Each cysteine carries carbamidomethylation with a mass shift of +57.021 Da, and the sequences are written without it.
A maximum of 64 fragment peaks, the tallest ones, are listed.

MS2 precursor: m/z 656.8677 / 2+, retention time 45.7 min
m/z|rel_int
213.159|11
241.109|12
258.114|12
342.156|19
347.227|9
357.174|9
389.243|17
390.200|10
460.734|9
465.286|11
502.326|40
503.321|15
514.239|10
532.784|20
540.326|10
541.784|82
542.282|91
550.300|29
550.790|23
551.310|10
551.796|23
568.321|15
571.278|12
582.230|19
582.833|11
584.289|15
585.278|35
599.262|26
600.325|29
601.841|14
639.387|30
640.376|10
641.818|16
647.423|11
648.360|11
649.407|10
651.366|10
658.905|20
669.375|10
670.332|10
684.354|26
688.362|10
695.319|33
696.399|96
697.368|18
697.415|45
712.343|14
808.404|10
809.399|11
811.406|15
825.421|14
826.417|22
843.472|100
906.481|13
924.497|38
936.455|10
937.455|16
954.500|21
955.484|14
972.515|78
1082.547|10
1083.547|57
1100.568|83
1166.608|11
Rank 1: IVQEFGHLLEK
Est. probability: 99%
Mods: none | Calculated mass: 1311.7187 Da | Share of listed intensity explained: 58% | Backbone bonds with an ion: 9 of 10 | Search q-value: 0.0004
Fragment assignments: 213.159 b2+; 342.156 int FGH; 357.174 int VQE; 389.243 y3+; 502.326 y4+; 541.784 y9-H2O++; 542.282 y9-NH3++; 550.790 y9++; 600.325 y10++; 639.387 y5+; 648.360 precursor-NH3++; 696.399 y6+; 811.406 b7+; 843.472 y7+; 906.481 b8-H2O+; 924.497 b8+; 954.500 y8-H2O+; 955.484 y8-NH3+; 972.515 y8+; 1082.547 y9-H2O+; 1083.547 y9-NH3+; 1100.568 y9+; 1166.608 b10+

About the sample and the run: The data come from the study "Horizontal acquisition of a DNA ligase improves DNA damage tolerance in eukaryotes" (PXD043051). Biological source: Adineta vaga. Recorded for this sample: material: whole animal soluble protein extract. The peptides result from digestion with trypsin. Measurements were performed with timsTOF Pro as the instrument.